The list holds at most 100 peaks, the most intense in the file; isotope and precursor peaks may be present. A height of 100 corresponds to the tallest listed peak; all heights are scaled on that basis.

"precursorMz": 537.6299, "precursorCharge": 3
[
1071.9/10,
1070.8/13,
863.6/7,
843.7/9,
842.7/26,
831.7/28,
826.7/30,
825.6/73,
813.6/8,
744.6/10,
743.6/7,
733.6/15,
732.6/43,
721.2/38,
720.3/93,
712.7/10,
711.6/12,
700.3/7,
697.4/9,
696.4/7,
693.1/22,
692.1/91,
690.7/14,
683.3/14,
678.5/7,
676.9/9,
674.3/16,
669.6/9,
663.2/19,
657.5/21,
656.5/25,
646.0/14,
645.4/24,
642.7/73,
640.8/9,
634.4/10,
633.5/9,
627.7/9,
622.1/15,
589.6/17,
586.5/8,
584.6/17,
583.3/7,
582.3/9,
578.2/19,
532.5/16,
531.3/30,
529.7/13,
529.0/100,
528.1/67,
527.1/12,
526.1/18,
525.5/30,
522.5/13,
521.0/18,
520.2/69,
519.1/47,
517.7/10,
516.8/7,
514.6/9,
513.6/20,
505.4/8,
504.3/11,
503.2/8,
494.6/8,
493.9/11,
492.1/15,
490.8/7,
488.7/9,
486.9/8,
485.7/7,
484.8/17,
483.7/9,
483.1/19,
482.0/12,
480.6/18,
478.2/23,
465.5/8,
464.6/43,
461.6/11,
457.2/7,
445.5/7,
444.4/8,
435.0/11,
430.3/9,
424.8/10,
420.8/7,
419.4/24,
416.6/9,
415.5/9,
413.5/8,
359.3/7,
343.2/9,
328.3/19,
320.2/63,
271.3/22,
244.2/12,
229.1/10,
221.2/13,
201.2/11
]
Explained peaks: y4 (444.4) | y6 (656.5) | y10++ (513.6) | y11++ (578.2) | y12++ (642.7) | y13++ (692.1) | b2 (229.1) | b3 (328.3) | b4 (457.2) | b5 (586.5) | b8 (842.7) | b10 (1070.8) | b11++ (584.6) | b13++ (690.7) | b7-H2O (696.4) | a2 (201.2) | b8 isotope (843.7) | b10 isotope (1071.9)
Assignment: DLVEEAGKLDPVIGR - 99%
PTMs: none; Formula: C70H119N19O24; Precursor mass error: +0.2 ppm; Share of listed intensity explained: 20%; Bonds covered: 9 of 14; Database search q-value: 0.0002; Measured neutral mass: 1609.868 Da; Residues the ladder does not order: D1-L2, A6-K8, V12-I13, G14-R15

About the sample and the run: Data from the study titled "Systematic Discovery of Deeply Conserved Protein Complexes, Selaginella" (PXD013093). The origin of the sample is Selaginella moellendorffii. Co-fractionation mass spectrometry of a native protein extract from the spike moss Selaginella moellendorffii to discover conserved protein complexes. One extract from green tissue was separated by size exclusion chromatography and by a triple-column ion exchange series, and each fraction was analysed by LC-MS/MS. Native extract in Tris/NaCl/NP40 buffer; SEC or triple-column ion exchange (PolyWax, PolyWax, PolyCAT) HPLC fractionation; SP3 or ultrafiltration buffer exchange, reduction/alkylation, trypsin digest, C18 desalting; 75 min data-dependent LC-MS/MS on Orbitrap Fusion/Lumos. Sample details: run type: fraction series; material: green tissue; extract: native protein extract, size exclusion chromatography; fraction: SEC fraction 20. Cleaved with trypsin. The mass spectrometer used for acquisition was Orbitrap Fusion Lumos. Low-resolution MS/MS; allow 0.5 m/z on fragment masses.